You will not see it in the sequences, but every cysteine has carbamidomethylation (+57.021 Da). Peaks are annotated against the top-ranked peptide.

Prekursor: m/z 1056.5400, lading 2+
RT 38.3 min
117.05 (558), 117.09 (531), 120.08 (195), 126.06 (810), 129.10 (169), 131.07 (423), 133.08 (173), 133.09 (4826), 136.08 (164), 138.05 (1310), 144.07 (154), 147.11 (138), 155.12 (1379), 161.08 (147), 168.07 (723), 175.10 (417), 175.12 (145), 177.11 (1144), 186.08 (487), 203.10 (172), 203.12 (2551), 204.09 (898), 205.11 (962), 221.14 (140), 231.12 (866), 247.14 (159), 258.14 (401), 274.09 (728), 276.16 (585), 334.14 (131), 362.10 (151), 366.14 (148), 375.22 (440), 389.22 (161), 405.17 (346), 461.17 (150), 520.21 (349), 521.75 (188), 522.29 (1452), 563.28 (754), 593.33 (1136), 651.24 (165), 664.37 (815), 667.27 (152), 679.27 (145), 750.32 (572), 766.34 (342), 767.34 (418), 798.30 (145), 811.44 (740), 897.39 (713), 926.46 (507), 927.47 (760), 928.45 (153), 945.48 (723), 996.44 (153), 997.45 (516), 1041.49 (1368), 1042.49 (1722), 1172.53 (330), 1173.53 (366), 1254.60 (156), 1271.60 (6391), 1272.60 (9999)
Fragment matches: 120.08 is imm F, 129.10 is y1-H2O, 144.07 is b1, 147.11 is y1, 258.14 is y2-H2O, 276.16 is y2, 334.14 is int. DFA, 375.22 is y3, 389.22 is int. AAFV, 405.17 is int. DFAA, 461.17 is int. VMDD, 522.29 is y4, 593.33 is y5, 664.37 is y6, 811.44 is y7, 926.46 is y8, 1041.49 is y9, 1042.49 is y9 13C, 1172.53 is y10, 1173.53 is y10 13C, 1271.60 is y11
Candidate: [+42.0106]-TKEQLKAVMDDFAAFVEK, 99%
PTMs: acetylation on the N-terminus; Theoretical neutral mass: 2111.0609 Da; Bond coverage: 12 of 17; Species: Homo sapiens

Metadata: Source organism: Homo sapiens. Experimental condition: material: urine; clinical group: healthy; extract: protein fraction (ultrafiltration retentate, digested); fraction: fraction 3-5; method: LC-MS/MS, Q Exactive. These are HCD spectra.